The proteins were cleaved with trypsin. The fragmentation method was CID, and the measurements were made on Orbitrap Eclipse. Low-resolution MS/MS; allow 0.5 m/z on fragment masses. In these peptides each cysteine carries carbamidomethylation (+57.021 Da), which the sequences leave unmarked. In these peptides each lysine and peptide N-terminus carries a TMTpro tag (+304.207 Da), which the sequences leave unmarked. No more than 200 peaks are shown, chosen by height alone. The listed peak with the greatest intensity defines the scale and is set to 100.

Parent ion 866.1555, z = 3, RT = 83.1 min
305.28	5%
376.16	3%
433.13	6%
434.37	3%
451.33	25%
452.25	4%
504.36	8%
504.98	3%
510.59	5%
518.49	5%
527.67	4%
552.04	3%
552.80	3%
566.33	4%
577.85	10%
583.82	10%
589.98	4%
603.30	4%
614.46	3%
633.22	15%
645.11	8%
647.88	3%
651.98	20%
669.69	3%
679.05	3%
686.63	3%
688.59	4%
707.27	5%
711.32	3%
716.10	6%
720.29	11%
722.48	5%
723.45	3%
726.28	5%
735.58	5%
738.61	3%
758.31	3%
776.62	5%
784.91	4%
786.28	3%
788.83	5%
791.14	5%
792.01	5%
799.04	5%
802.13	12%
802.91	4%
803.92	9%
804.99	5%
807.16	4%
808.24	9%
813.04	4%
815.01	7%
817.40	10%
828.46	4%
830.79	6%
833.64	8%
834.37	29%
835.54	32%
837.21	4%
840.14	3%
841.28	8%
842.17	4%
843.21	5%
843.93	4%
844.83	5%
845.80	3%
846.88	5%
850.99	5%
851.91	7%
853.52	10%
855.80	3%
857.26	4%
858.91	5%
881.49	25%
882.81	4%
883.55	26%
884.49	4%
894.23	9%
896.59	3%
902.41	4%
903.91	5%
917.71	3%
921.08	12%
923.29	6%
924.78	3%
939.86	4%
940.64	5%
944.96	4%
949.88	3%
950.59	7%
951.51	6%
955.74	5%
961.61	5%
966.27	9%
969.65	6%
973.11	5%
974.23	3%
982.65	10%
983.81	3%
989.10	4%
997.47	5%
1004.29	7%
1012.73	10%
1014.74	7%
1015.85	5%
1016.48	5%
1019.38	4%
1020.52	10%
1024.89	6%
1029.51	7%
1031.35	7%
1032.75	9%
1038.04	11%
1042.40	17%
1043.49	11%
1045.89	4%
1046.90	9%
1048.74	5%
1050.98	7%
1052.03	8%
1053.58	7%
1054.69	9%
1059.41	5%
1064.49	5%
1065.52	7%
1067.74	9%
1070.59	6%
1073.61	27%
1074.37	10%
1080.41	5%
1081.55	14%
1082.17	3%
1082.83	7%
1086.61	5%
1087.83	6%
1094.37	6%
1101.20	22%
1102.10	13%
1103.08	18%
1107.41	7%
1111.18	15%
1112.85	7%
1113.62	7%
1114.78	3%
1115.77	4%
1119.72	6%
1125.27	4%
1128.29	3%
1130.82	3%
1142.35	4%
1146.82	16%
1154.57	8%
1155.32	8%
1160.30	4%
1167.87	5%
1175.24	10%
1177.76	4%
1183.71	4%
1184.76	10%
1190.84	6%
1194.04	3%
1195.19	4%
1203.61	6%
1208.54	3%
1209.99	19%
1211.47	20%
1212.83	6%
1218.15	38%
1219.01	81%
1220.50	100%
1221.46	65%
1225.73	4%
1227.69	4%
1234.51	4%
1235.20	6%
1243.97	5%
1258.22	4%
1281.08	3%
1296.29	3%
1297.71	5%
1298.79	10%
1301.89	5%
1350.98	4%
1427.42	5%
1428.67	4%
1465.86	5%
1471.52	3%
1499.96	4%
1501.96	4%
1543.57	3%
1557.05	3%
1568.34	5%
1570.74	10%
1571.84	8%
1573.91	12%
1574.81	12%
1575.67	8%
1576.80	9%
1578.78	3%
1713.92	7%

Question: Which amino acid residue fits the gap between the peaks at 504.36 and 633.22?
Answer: The match is glutamate (E): gap 128.86, residue mass 129.04.

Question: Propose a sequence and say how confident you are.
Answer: AGAESDGQFQFTGIKK - secure

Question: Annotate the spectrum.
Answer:
  835.54 b6
  1073.61 b15^2+ or y14-18^2+
  883.55 y2
  451.33 y1
  881.49 y10^2+
  633.22 b4
  1111.18 y15^2+
  720.29 b5
  817.40 b6-18
  1020.52 b8
  982.65 y12^2+
  577.85 y5^2+
  1046.90 y13^2+
  1576.80 y8
  1154.57 y5
  504.36 b3
  1713.92 b14
  1301.89 y6
  452.25 y1 isotope
  884.49 y2 isotope
  376.16 b1

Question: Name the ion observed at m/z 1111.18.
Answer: m/z 1111.18 is due to y15^2+, that is, the last 15 residues (GAESDGQFQFTGIKK), charge 2+.